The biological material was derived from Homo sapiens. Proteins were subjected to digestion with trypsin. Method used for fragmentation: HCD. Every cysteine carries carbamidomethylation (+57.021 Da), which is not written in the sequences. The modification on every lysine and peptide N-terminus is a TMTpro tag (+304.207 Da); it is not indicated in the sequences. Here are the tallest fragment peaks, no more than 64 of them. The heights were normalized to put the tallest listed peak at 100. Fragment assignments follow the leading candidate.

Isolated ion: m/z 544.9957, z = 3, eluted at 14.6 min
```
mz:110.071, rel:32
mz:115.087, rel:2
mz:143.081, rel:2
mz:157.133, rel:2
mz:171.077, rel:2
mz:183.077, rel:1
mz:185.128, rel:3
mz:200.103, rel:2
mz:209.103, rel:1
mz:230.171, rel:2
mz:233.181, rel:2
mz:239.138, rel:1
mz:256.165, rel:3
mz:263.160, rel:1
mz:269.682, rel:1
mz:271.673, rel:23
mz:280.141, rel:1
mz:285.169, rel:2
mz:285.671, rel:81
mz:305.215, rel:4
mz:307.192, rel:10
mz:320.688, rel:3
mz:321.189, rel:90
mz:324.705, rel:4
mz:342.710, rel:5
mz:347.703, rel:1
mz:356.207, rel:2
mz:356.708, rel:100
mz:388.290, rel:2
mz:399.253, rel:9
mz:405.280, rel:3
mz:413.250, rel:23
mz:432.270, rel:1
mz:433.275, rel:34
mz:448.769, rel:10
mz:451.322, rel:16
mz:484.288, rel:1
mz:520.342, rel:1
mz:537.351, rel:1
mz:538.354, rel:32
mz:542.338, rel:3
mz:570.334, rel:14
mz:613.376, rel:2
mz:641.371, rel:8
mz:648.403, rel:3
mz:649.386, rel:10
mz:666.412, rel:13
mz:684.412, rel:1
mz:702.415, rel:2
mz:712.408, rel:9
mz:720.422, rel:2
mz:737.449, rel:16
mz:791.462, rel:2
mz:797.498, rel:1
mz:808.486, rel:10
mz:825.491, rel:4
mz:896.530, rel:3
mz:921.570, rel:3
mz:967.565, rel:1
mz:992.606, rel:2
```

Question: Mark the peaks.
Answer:
ion	m/z
imm H	110.071
int(AA-CO)	115.087
int(AA)	143.081
int(AL-CO)	157.133
int(AL)	185.128
int(AQ)	200.103
int(HA)	209.103
int(AAL)	256.165
y2 2+	269.682
int(HAA)	280.141
b2 2+	285.671
tag ion	305.215
b3 2+	321.189
y3-H2O 2+	324.705
b4-H2O 2+	347.703
b4 2+	356.708
a1	405.280
b5 2+	413.250
b1	433.275
b6 2+	448.769
y1	451.322
b7 2+	484.288
y2-H2O	520.342
y2	538.354
a2	542.338
b2	570.334
a3	613.376
b3	641.371
y3-H2O	648.403
y3-NH3	649.386
y3	666.412
a4	684.412
b4	712.408
y4-NH3	720.422
y4	737.449
y5-NH3	791.462
a5	797.498
y5	808.486
b5	825.491
b6	896.530
y6	921.570
b7	967.565
y7	992.606

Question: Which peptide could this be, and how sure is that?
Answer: QHAALAAQSK
Match probability: 99%
Lower-ranked matches: none close